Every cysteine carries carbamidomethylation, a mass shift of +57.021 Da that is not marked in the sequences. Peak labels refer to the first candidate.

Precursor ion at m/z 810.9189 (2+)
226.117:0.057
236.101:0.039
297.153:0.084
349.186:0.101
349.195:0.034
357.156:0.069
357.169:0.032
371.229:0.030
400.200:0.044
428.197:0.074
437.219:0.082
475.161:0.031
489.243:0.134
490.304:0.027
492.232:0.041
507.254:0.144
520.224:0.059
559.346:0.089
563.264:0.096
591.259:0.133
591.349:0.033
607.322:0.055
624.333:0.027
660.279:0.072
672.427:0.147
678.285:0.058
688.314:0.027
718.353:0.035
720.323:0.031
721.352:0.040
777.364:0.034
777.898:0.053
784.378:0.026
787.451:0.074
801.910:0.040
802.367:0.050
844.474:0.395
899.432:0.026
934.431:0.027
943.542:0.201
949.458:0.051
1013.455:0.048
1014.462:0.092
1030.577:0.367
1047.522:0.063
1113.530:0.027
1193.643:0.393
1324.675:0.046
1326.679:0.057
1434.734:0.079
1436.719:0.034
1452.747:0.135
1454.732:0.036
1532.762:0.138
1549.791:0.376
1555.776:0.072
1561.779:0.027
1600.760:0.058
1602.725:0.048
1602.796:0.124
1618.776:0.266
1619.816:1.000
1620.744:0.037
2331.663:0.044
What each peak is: [(559.346, "y5"), (672.427, "y6 +L"), (787.451, "y7 +D"), (844.474, "y8 +G"), (943.542, "y9 +V"), (1030.577, "y10 +S"), (1193.643, "y11 +Y"), (1324.675, "y12 +M"), (1452.747, "y13 +Q"), (1549.791, "y14 +P"), (297.153, "b3 +APQ"), (428.197, "b4 +M"), (591.259, "b5 +Y"), (678.285, "b6 +S"), (777.364, "b7 +V"), (371.229, "y3-18"), (1434.734, "y13-18"), (718.353, "y13-17(2+)"), (1532.762, "y14-17"), (660.279, "b6-18"), (400.200, "a4"), (563.264, "a5"), (801.910, "precursor-18(2+)"), (226.117, "internal PQ"), (357.156, "internal PQM"), (520.224, "internal PQMY")]
Ranking:
#1 APQMYSVGDLGLEIK, 0.99
Modifications: none
Chemical formula: C72H117N17O23S
Calculated monoisotopic mass: 1619.8229 Da
Mass error: +0.2 ppm
Explained intensity: 51%
Bond coverage: 10 of 14
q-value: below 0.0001
Protein match: Alpha-2-macroglobulin-like (LOC109108327, A0A8C1N7A8)
Precursor neutral mass: 1619.823 Da
Order not fixed by the main ion series: G11-K15

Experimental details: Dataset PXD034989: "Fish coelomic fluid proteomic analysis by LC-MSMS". Cleavage enzyme: trypsin. MS used: timsTOF Pro.